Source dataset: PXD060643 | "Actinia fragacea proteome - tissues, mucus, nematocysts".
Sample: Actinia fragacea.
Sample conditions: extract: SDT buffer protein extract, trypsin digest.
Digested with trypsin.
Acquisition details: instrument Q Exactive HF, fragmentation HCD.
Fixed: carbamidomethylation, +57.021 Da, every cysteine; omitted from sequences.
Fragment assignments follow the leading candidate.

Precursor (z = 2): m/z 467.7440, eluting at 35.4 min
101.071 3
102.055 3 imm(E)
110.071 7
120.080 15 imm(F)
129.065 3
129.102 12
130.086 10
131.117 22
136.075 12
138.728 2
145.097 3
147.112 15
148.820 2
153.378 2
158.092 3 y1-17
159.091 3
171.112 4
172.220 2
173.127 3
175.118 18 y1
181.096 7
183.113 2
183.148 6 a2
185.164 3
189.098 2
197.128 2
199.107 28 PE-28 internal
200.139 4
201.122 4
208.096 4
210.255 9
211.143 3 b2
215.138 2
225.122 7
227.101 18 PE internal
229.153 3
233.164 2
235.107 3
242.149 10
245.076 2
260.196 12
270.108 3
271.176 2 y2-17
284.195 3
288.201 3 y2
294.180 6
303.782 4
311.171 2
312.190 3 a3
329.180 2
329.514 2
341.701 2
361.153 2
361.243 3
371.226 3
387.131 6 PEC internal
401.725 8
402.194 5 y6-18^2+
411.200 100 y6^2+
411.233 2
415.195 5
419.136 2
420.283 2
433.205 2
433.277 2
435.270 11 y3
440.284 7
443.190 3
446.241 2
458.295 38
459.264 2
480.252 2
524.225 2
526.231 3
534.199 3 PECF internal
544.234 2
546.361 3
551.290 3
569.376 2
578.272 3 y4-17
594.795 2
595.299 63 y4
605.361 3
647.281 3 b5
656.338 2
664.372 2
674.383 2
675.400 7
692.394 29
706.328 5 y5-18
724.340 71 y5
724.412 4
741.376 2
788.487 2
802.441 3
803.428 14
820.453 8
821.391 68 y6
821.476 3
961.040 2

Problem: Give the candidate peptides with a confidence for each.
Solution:
  IPECFIR - 99%
Another precursor seems to contribute: IQSFPTIK (2+), giving 147.112 [y1]; 242.149 [b2]; 260.196 [y2]; 329.180 [b3]; 361.243 [y3]; 458.295 [y4]; 605.361 [y5]; 692.394 [y6]; 820.453 [y7]